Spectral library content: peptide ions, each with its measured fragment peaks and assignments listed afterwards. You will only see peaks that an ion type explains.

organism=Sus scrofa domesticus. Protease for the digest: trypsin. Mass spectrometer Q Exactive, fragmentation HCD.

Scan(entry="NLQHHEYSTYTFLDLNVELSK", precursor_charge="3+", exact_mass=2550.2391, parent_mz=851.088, mzs=np.array([183.112, 200.139, 201.123, 214.118, 215.138, 221.127, 228.133, 229.117, 233.164, 234.144, 237.121, 242.150, 243.131, 247.107, 249.122, 261.159, 265.117, 267.108, 343.160, 347.227, 356.193, 376.186, 380.181, 442.227, 456.243, 458.258, 461.710, 476.271, 493.249, 496.222, 505.225, 546.744, 555.749, 556.248, 575.338, 602.316, 628.276, 630.305, 678.799, 687.808, 689.382, 759.348, 802.464, 917.490, 922.413, 991.445, 992.429, 1009.450, 1030.578, 1092.472, 1110.488, 1177.644, 1255.548, 1278.691, 1356.591]), intensities=np.array([181, 566, 333, 145, 148, 354, 306, 277, 224, 313, 190, 225, 172, 120, 289, 136, 169, 132, 360, 338, 146, 198, 258, 179, 177, 151, 497, 594, 168, 368, 298, 685, 217, 279, 311, 120, 238, 260, 999, 141, 391, 418, 408, 915, 428, 162, 189, 133, 632, 263, 183, 386, 190, 270, 169]), ion=["int. LS-H2O", "a2", "int. LS", "int. NV", "int. EL-CO", "int. TF-CO", "b2", "int. LD", "int. FL-CO", "y2", "int. TY-CO", "int. LQ", "int. EL", "int. TY-H2O", "int. TF", "int. FL", "int. TY", "int. HE", "int. DLN", "y3", "b3", "int. FLD", "b6^2", "int. DLNV", "int. LDLN", "y4-H2O", "b7^2", "y4", "b4", "b8-H2O^2", "b8^2", "b9-H2O^2", "b9^2", "b9^2 iso1", "y5", "a5", "b10-H2O^2", "b5", "b11-H2O^2", "b11^2", "y6", "b6", "y7", "y8", "b7", "b8-H2O", "b8-NH3", "b8", "y9", "b9-H2O", "b9", "y10", "b10-H2O", "y11", "b11-H2O"])
Match confidence: 99%

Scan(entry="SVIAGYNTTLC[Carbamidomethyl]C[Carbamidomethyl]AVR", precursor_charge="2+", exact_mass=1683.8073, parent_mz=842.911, mzs=np.array([129.066, 136.076, 157.133, 159.113, 169.097, 175.118, 185.128, 187.107, 187.143, 197.128, 215.139, 216.097, 242.150, 274.187, 278.115, 282.182, 300.191, 345.224, 406.171, 410.240, 428.255, 505.253, 620.294, 648.266, 665.280, 778.375, 879.419, 980.467, 1077.480, 1094.509, 1257.577, 1297.587, 1314.587, 1385.633, 1386.639]), intensities=np.array([65, 549, 73, 737, 73, 666, 243, 999, 45, 163, 134, 72, 333, 82, 53, 45, 554, 53, 48, 70, 52, 145, 53, 46, 401, 309, 293, 410, 77, 597, 174, 44, 614, 360, 416]), ion=["int. AG", "Imm-Y", "int. IA-CO", "a2", "b2-H2O", "y1", "int. IA", "b2", "int. TL-CO", "int. TL-H2O", "int. TL", "int. NT", "int. IAG", "y2", "int. YN", "b3-H2O", "b3", "y3", "int. AGYN", "b5-H2O", "b5", "y4", "y10-H2O^2", "y5-NH3", "y5", "y6", "y7", "y8", "y9-NH3", "y9", "y10", "y11-NH3", "y11", "y12", "y12 iso1"])
Match confidence: 99%

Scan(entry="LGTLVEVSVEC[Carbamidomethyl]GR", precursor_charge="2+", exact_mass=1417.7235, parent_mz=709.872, mzs=np.array([102.055, 133.043, 158.092, 171.113, 175.118, 232.140, 254.148, 272.158, 367.235, 371.228, 392.173, 521.208, 620.278, 707.311, 806.371, 807.380, 917.405, 935.419, 1034.486, 1035.493]), intensities=np.array([309, 345, 124, 420, 545, 100, 939, 764, 201, 130, 407, 242, 88, 463, 440, 444, 81, 999, 683, 703]), ion=["Imm-E", "Imm-C(cam)", "y1-NH3", "b2", "y1", "y2", "b3-H2O", "b3", "b4-H2O", "int. GTLV", "y3", "y4", "y5", "y6", "y7", "y7 iso1", "y8-H2O", "y8", "y9", "y9 iso1"])
Match confidence: 99%